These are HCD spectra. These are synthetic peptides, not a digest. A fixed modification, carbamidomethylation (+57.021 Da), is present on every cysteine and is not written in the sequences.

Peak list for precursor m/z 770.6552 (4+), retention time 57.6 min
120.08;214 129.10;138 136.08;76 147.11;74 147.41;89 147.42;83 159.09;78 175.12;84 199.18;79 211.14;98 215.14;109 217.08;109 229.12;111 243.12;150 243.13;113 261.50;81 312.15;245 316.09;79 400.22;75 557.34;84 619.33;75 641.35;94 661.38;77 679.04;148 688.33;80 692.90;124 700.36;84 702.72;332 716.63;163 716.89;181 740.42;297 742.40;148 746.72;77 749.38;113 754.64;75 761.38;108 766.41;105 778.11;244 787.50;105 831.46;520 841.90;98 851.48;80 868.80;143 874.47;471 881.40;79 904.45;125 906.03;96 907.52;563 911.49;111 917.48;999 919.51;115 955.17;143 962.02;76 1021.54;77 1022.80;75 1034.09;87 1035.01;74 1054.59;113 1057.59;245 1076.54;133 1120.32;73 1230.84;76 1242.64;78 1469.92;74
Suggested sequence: DTIEECLLAICNHLRPSMLQQLLRR
Confidence: 90%
Other contenders: none in contention
Mods: only the fixed ones; Measured neutral mass: 3078.592 Da
Ions assigned: y(1) = 175.12 | y(15)³⁺ = 641.35 | y(16)³⁺ = 679.04 | y(17)³⁺ = 702.72 | y(18)³⁺ = 740.42 | y(19)³⁺ = 778.11 | y(20)³⁺ = 831.46 | y(21)³⁺ = 874.47 | y(22)³⁺ = 917.48 | y(23)³⁺ = 955.17 | y(23)⁴⁺ = 716.63 | b(2) = 217.08 | b(14)²⁺ = 841.90 | b(3)-H2O = 312.15 | y(23)⁴⁺ M+1 = 716.89